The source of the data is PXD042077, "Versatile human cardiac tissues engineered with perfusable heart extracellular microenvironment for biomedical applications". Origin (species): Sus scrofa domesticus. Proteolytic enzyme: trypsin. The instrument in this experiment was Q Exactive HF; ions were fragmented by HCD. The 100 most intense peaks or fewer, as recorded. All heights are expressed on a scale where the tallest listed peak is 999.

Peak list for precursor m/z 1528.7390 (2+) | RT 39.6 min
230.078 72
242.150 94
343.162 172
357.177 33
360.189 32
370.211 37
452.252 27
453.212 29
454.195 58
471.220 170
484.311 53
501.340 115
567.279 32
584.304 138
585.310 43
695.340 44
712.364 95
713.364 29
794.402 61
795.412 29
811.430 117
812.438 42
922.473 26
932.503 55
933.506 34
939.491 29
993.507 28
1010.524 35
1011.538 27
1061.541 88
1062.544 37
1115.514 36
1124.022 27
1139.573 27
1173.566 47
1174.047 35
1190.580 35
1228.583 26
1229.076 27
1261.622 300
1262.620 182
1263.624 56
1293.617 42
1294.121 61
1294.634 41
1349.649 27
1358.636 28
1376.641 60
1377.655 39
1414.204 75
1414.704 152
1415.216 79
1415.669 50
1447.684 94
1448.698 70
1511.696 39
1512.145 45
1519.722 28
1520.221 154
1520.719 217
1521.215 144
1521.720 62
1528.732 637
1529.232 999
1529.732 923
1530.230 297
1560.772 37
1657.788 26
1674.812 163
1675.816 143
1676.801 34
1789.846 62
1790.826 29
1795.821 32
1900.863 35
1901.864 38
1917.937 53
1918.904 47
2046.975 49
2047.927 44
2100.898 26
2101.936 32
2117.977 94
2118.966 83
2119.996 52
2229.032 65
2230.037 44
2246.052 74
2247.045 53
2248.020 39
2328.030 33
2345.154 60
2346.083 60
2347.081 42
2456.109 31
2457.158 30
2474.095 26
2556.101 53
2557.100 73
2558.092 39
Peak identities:
y4 501.340
y7 932.503
y8 1061.541
y9 1190.580
y10 1261.622
y11 1376.641
y12 1447.684
y13 1560.772
y14 1674.812
y15 1789.846
y18 2117.977
y19 2246.052
y22^2+ 1293.617
y24^2+ 1414.204
b2 230.078
b3 343.162
b4 471.220
b5 584.304
b6 712.364
b7 811.430
b8 939.491
b9 1010.524
b10 1139.573
b22 2556.101
y4-NH3 484.311
y9-NH3 1173.566
y11-H2O 1358.636
y14-NH3 1657.788
y16-NH3 1900.863
y19-NH3 2229.032
y21-NH3 2456.109
y21-NH3^2+ 1228.583
b4-H2O 453.212
b4-NH3 454.195
b5-NH3 567.279
b6-NH3 695.340
b7-NH3 794.402
b8-NH3 922.473
b9-NH3 993.507
parent-H2O^2+ 1519.722
parent-NH3^2+ 1520.221
parent^2+ 1528.732
int(LQ) 242.150
int(DLQ) 357.177
int(QLQ) 370.211
b5 M+1 585.310
b6 M+1 713.364
b7-NH3 M+1 795.412
b7 M+1 812.438
y7 M+1 933.506
y8 M+1 1062.544
y21-NH3^2+ M+1 1229.076
y10 M+1 1262.620
y10 M+2 1263.624
y22^2+ M+1 1294.121
y22^2+ M+2 1294.634
y11 M+1 1377.655
y24^2+ M+1 1414.704
y24^2+ M+2 1415.216
y12 M+1 1448.698
parent-NH3^2+ M+1 1520.719
parent-NH3^2+ M+2 1521.215
parent-NH3^2+ M+3 1521.720
parent^2+ M+1 1529.232
parent^2+ M+2 1529.732
parent^2+ M+3 1530.230
y14 M+1 1675.816
y16-NH3 M+1 1901.864
y18 M+1 2118.966
y19-NH3 M+1 2230.037
y19 M+1 2247.045
b22 M+1 2557.100
b22 M+2 2558.092
Peptide: NDLQLQVQAEQDNLADAEERC(+57.02)DQLIK (99%)
Modified residues: carbamidomethylation on C21; Calculated mass: 3055.4517 Da; Bonds covered: 19 of 25; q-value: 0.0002; Precursor neutral mass: 3055.463 Da; Residues whose order the peaks leave open: N1-D2, R20-D22, Q23-K26